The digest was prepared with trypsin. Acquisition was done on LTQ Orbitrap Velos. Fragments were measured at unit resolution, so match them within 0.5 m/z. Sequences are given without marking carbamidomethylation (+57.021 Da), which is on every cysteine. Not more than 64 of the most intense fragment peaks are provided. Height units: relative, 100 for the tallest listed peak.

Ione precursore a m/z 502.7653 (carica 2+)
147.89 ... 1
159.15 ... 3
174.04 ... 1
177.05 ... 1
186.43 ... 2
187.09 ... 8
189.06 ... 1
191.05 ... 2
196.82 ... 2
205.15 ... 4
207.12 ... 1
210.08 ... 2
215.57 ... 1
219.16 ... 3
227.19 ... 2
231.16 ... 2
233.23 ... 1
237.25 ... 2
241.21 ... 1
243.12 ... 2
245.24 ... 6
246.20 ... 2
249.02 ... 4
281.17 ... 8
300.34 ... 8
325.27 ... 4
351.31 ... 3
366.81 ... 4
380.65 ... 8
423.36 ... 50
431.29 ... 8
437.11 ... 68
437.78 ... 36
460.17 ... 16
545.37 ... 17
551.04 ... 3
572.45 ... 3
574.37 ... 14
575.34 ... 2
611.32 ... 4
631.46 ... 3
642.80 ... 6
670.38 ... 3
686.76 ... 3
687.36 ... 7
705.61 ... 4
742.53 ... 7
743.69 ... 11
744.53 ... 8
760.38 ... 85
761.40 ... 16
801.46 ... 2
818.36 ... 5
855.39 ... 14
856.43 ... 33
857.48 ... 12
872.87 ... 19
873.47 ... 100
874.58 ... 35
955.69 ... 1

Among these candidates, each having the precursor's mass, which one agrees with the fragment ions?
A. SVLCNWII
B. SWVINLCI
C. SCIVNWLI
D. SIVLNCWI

A, namely SVLCNWII. Number of matched b and y ions: 11 for A, 1 for B, 7 for C and 4 for D.

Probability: 99%
Ion assignments:
ion	m/z
y2	245.24
y3	431.29
y4	545.37
b2	187.09
b3	300.34
b4	460.17
b5	574.37
b6	760.38
b7	873.47
y5-H2O	687.36
y6-NH3	801.46
b7-H2O	855.39
b7-NH3	856.43
b5 isotope	575.34
b6 isotope	761.40
b7-NH3 isotope	857.48
b7 isotope	874.58